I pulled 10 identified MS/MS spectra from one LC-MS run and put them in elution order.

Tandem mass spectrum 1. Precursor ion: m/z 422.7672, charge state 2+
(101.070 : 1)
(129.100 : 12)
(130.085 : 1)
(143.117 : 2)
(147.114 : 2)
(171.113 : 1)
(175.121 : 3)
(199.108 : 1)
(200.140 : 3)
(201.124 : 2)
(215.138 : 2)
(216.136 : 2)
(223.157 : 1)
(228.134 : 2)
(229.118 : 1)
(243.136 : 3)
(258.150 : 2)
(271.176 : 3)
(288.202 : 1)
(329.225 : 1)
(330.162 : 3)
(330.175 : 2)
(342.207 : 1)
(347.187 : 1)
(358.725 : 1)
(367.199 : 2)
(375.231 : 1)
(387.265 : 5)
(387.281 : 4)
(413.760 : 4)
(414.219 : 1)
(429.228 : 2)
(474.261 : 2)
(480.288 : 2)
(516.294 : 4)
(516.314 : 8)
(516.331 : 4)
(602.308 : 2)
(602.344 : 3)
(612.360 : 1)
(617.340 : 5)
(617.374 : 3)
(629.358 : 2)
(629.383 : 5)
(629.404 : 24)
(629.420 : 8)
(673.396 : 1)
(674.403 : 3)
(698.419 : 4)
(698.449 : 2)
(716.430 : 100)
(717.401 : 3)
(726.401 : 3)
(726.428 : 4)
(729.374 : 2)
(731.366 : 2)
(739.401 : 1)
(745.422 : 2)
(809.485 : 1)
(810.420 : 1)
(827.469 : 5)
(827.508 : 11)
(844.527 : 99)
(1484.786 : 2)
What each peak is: y1 at 175.121, y2 at 288.202, y3 at 387.265, y4 at 516.314, y5 at 629.404, y6 at 716.430, y6^2 at 358.725, b2 at 216.136, b3 at 329.225, y2-NH3 at 271.176, y5-NH3 at 612.360, y6-H2O at 698.419, b2-NH3 at 199.108, precursor-H2O^2 at 413.760, precursor at 844.527, internal SL at 201.124, internal LE at 243.136, internal LEV at 342.207
Best match: KSLEVLR (99%)
Calculated monoisotopic mass: 843.5178 Da
Error: +2.4 ppm
Share of listed intensity explained: 67%
Observed mass: 843.520 Da

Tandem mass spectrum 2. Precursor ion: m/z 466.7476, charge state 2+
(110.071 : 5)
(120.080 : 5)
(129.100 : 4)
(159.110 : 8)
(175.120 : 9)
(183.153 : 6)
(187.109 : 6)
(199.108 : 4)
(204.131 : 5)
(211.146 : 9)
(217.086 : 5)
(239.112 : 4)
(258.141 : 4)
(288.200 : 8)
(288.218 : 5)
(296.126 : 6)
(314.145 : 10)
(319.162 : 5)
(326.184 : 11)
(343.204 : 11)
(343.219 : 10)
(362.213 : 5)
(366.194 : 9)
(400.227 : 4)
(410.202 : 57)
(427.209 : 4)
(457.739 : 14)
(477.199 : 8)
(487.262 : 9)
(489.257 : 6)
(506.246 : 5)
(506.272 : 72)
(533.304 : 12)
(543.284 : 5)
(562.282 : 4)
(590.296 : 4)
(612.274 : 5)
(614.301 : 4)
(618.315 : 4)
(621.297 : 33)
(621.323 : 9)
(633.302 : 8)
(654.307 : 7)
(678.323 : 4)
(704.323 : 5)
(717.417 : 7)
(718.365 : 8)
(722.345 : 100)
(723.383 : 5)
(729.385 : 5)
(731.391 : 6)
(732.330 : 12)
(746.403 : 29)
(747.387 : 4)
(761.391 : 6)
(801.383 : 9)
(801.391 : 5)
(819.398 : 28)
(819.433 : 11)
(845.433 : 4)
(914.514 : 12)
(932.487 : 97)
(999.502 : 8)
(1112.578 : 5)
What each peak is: y1 at 175.120, y3 at 343.204, y4 at 506.272, y5 at 621.297, y6 at 722.345, y7 at 819.398, y7^2 at 410.202, b2 at 211.146, y3-NH3 at 326.184, y7-H2O at 801.391, precursor-H2O^2 at 457.739, precursor at 932.487, internal PT at 199.108, internal PTDY at 477.199
Best match: LPTDYPAR (99%)
Calculated monoisotopic mass: 931.4763 Da
Error: +4.6 ppm
Share of listed intensity explained: 58%
Observed mass: 931.481 Da

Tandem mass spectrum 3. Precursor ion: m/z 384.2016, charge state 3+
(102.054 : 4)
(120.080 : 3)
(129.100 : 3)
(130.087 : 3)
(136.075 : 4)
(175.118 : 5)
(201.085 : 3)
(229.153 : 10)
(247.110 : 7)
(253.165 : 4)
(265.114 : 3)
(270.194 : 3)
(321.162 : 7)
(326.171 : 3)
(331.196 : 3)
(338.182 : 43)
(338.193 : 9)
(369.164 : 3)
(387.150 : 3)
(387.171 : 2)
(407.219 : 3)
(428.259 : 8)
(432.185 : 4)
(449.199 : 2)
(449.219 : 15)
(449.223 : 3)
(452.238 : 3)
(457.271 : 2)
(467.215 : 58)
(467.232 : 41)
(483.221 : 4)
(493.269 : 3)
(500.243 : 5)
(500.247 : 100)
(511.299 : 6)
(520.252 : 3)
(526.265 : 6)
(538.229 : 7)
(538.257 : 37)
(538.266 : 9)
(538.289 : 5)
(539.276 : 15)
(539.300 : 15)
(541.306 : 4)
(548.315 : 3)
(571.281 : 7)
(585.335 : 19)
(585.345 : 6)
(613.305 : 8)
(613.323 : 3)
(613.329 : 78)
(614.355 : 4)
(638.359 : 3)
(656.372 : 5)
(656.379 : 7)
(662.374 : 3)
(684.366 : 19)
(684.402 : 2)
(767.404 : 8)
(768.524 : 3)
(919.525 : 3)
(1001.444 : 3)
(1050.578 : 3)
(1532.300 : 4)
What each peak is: y1 at 175.118, y2 at 338.182, y3 at 467.232, y4 at 538.266, y5^2 at 326.171, b2 at 270.194, b4 at 500.247, b5 at 613.329, b6 at 684.366, y2-NH3 at 321.162, y3-H2O at 449.219, y4-H2O at 520.252, b2-NH3 at 253.165, b4-NH3 at 483.221, a5 at 585.335, a6 at 656.372, internal AE at 201.085, imm(E) at 102.054, imm(Y) at 136.075
Best match: LRDDLAEYR (99%)
Calculated monoisotopic mass: 1149.5778 Da
Error: +4.5 ppm
Share of listed intensity explained: 55%
Observed mass: 1149.583 Da

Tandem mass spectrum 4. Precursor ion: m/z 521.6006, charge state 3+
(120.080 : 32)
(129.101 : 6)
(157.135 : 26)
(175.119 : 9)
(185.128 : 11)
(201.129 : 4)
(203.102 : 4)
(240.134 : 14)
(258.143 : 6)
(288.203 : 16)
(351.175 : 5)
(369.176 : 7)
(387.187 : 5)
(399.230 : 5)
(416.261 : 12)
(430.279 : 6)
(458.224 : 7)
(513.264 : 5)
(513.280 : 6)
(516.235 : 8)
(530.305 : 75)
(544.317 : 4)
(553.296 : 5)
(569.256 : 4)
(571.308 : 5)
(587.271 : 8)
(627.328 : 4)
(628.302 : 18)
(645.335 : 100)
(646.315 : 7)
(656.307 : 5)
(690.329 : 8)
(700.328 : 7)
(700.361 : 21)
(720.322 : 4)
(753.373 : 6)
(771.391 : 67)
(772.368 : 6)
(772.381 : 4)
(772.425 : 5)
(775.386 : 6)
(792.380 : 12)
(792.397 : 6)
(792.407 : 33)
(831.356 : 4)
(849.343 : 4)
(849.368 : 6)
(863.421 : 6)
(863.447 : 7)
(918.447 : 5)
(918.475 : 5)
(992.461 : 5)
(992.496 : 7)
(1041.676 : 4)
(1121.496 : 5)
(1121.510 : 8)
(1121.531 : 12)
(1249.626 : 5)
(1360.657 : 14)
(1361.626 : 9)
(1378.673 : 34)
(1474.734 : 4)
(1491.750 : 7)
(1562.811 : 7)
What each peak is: y1 at 175.119, y2 at 288.203, y3 at 416.261, y4 at 530.305, y5 at 645.335, y6 at 792.397, y7 at 863.447, y8 at 992.496, y9 at 1121.531, y10 at 1249.626, y11 at 1378.673, y12 at 1491.750, b2 at 185.128, b5 at 571.308, b6 at 700.361, b7 at 771.391, b8 at 918.447, y3-NH3 at 399.230, y4-NH3 at 513.280, y5-H2O at 627.328, y5-NH3 at 628.302, y6-NH3 at 775.386, y11-H2O at 1360.657, y11-NH3 at 1361.626, y12-NH3 at 1474.734, b5-H2O at 553.296, b7-H2O at 753.373, a2 at 157.135, internal EK-H2O at 240.134, internal EK at 258.143, internal EKE-H2O at 369.176, internal EKE at 387.187, internal KEEA at 458.224, internal EKEE at 516.235, imm(F) at 120.080
Best match: ALEKEEAFDNQIR (99%)
Calculated monoisotopic mass: 1561.7736 Da
Error: +4.0 ppm
Share of listed intensity explained: 75%
Observed mass: 1561.780 Da

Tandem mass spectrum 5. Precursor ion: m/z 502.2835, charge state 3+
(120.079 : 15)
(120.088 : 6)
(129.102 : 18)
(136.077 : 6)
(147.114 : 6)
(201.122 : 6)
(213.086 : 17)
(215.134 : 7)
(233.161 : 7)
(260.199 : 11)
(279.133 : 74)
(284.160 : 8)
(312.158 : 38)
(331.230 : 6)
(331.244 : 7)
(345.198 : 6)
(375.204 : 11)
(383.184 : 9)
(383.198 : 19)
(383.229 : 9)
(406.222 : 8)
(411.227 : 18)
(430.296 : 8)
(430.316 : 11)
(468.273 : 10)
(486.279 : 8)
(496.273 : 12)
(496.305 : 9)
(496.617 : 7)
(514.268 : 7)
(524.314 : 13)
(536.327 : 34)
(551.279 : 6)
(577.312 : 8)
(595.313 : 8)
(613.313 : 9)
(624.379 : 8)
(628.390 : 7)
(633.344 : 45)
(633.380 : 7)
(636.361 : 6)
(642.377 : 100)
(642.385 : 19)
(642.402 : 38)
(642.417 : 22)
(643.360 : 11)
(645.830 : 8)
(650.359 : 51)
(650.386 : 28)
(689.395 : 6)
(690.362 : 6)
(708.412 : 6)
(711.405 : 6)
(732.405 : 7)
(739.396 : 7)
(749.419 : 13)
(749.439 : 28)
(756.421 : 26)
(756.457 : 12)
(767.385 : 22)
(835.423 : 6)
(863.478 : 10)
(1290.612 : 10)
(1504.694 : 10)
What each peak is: y1 at 147.114, y2 at 260.199, y3 at 331.230, y4 at 430.296, y6 at 642.385, y7 at 756.421, b4 at 536.327, b5 at 650.359, b6 at 749.439, b7 at 863.478, y1-H2O at 129.102, y6-H2O at 624.379, y7-NH3 at 739.396, b5-NH3 at 633.344, b6-NH3 at 732.405, precursor-NH3^3 at 496.617, internal PDV at 312.158, internal FIN at 375.204, imm(F) at 120.079
Best match: KFFINVNPDVAIK (90%)
Calculated monoisotopic mass: 1503.8449 Da
Error: -10.8 ppm
Share of listed intensity explained: 36%
Observed mass: 1503.829 Da

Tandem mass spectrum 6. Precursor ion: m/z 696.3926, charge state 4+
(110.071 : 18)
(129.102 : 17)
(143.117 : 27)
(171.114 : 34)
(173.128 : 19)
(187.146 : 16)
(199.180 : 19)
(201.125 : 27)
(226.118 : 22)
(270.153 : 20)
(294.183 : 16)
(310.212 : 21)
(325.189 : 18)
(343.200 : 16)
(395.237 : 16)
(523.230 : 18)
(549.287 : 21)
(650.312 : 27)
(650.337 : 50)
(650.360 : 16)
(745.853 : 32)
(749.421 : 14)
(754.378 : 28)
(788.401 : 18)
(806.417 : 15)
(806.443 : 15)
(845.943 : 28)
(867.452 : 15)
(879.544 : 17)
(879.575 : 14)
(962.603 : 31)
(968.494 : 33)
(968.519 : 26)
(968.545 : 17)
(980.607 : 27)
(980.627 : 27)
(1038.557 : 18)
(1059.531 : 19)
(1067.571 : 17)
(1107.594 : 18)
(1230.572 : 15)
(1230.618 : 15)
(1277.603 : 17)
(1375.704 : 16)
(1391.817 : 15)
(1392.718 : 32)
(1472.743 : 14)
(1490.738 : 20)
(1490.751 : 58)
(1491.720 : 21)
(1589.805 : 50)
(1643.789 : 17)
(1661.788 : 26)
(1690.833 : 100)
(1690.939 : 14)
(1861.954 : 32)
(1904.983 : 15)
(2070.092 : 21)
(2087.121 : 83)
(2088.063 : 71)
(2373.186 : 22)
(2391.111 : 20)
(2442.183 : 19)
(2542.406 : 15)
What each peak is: y2 at 294.183, y3 at 395.237, y7 at 754.378, y8 at 867.452, y9 at 968.494, y10 at 1067.571, y13 at 1375.704, b2 at 171.114, b4 at 343.200, b9 at 879.575, b10 at 980.607, y1-H2O at 129.102, y14-NH3 at 1472.743, b4-H2O at 325.189, b10-H2O at 962.603, a2 at 143.117, internal PVL at 310.212, imm(H) at 110.071
Best match: VAATVKPVLTITVNGNHVTINSASTFK (90%)
Calculated monoisotopic mass: 2781.5389 Da
Error: +0.9 ppm
Share of listed intensity explained: 24%
Observed mass: 2781.541 Da

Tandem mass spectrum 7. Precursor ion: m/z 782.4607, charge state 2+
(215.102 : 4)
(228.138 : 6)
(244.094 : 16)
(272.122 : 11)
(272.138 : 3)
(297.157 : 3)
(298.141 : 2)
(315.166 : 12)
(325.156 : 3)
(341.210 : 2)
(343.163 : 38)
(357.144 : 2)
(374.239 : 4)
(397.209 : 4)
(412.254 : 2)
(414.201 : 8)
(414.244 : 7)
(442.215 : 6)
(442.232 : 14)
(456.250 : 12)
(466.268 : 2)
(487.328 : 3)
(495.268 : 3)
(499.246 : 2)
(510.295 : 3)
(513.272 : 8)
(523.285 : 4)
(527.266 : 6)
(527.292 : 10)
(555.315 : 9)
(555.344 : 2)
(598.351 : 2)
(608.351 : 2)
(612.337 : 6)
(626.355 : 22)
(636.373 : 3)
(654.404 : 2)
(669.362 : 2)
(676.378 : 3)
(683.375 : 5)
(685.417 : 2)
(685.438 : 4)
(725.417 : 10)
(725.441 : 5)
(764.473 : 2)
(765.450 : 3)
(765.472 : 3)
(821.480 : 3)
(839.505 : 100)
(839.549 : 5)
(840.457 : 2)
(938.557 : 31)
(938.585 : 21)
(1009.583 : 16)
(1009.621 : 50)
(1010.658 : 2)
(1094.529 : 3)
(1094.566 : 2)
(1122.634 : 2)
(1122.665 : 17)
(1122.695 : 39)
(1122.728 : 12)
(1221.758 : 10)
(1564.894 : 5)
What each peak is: y3 at 374.239, y4 at 487.328, y6 at 685.417, y8 at 839.505, y9 at 938.557, y10 at 1009.621, y11 at 1122.695, y12 at 1221.758, b2 at 215.102, b3 at 272.122, b4 at 343.163, b5 at 442.232, b6 at 555.315, b7 at 626.355, b8 at 725.417, y7-H2O at 764.473, y7-NH3 at 765.450, y8-H2O at 821.480, b4-H2O at 325.156, b7-H2O at 608.351, a4 at 315.166, internal DGA at 244.094, internal PPTLNL at 636.373
Best match: VDGAVIAVGPPTLNLK (99%)
Calculated monoisotopic mass: 1562.9032 Da
Error: +2.3 ppm
Share of listed intensity explained: 64%
Observed mass: 1562.907 Da

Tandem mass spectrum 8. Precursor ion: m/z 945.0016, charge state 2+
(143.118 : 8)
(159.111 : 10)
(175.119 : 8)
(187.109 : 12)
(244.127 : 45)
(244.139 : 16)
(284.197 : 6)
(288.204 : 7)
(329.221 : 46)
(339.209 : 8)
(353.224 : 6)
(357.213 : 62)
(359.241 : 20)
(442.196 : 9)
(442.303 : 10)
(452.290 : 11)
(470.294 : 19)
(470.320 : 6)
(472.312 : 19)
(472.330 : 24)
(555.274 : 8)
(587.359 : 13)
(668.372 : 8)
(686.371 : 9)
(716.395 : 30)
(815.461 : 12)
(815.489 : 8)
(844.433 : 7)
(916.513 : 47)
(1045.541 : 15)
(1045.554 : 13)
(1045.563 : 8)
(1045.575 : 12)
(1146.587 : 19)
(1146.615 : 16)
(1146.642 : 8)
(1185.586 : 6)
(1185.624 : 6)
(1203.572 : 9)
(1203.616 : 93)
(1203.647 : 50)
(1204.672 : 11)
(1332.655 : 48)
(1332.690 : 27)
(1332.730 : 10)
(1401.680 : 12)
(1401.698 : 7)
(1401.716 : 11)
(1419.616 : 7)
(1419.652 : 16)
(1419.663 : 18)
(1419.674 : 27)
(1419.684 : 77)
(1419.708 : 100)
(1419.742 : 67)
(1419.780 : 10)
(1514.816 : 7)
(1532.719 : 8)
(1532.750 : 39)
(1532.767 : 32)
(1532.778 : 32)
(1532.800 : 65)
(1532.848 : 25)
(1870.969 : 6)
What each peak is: y1 at 175.119, y2 at 288.204, y3 at 359.241, y4 at 472.330, y5 at 587.359, y6 at 716.395, y7 at 815.461, y8 at 916.513, y9 at 1045.554, y10 at 1146.587, y11 at 1203.616, y12 at 1332.655, y13 at 1419.708, y14 at 1532.778, b2 at 187.109, b3 at 244.127, b4 at 357.213, b5 at 470.294, b7 at 686.371, b9 at 844.433, y11-H2O at 1185.624, y13-H2O at 1401.680, b4-H2O at 339.209, b5-H2O at 452.290, b7-H2O at 668.372, a2 at 159.111, a4 at 329.221, a5 at 442.303, internal GII at 284.197
Best match: SVGIISEGTETVEDIALR (99%)
Calculated monoisotopic mass: 1887.9789 Da
Error: +5.1 ppm
Share of listed intensity explained: 52%
Observed mass: 1887.989 Da

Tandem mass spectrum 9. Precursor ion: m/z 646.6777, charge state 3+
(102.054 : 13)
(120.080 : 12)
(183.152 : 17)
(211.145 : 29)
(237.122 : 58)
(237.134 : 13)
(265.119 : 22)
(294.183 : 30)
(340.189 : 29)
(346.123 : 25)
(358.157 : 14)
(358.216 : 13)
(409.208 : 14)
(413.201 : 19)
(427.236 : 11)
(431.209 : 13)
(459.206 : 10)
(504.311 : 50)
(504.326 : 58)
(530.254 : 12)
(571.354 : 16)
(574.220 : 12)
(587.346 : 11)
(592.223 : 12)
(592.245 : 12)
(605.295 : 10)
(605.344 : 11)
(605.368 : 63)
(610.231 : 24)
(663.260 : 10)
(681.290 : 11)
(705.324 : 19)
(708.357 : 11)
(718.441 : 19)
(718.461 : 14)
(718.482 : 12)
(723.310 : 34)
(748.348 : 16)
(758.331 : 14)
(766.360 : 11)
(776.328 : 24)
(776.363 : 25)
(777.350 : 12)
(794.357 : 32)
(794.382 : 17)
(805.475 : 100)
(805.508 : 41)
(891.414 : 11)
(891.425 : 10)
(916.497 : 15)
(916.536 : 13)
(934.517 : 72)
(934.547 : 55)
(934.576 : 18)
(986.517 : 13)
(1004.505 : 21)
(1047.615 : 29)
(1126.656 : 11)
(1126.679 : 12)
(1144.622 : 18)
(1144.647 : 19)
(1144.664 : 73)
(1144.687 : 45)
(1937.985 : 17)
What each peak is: y2 at 294.183, y4 at 504.311, y5 at 605.368, y6 at 718.441, y7 at 805.475, y8 at 934.517, y9 at 1047.615, y10 at 1144.664, b2 at 265.119, b5 at 610.231, b6 at 723.310, b7 at 794.357, b8 at 891.414, b9 at 1004.505, y5-H2O at 587.346, y8-H2O at 916.497, y10-H2O at 1126.656, b5-H2O at 592.223, a2 at 237.122, a7 at 766.360, internal PL at 211.145, internal PLE at 340.189, internal TDE at 346.123, internal PIF at 358.216, internal TDEI at 459.206, imm(E) at 102.054, imm(F) at 120.080
Best match: TYTDEIAPLESITPIFK (99%)
Calculated monoisotopic mass: 1937.0034 Da
Error: +4.1 ppm
Share of listed intensity explained: 55%
Observed mass: 1937.011 Da

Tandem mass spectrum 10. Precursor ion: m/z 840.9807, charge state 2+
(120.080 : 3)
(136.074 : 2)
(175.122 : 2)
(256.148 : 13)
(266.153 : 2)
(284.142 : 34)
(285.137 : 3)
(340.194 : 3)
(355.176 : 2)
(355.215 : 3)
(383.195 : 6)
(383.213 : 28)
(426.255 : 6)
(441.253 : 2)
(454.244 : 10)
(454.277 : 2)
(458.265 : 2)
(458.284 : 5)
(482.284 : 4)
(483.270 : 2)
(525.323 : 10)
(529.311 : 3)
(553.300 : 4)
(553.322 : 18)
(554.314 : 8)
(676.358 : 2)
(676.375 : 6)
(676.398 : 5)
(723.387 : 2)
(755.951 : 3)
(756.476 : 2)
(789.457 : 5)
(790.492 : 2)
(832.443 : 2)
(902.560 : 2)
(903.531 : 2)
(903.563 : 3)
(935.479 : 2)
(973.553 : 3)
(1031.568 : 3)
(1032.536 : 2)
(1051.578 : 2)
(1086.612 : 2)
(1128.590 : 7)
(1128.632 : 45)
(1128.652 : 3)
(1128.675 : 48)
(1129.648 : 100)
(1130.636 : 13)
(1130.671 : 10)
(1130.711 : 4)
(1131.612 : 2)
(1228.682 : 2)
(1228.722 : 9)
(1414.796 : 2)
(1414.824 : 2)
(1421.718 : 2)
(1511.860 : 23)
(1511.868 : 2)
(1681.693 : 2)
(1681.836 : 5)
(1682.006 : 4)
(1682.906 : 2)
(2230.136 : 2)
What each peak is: y1 at 175.122, y4 at 458.265, y5 at 529.311, y6 at 676.375, y7 at 789.457, y8 at 902.560, y9 at 1031.568, y10 at 1128.632, b4 at 454.244, b5 at 553.322, y4-NH3 at 441.253, imm(F) at 120.080
Best match: VAPWVPELIFAPVSR (99%)
Calculated monoisotopic mass: 1679.9399 Da
Error: +4.1 ppm
Share of listed intensity explained: 20%
Observed mass: 1679.947 Da

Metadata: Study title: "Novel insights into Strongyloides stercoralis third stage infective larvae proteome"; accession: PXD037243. Sample from Strongyloides stercoralis. 10,000 iL3 lysed in RapiGest/TEAB with sonication; reduced (TCEP), alkylated (iodoacetamide), trypsin-digested, C18 cleanup. Micro-LC (Halo C18) and nano-LC (PepMap C18) with TripleTOF 5600+ DDA; searched with ProteinPilot/Mascot against S. stercoralis UniProt. Experimental condition: material: infective third-stage larvae (iL3); time: 3 days agar plate culture; extract: RapiGest SF in TEAB lysate, tryptic digest. Digestion: trypsin. Instrument for these spectra: TripleTOF 5600.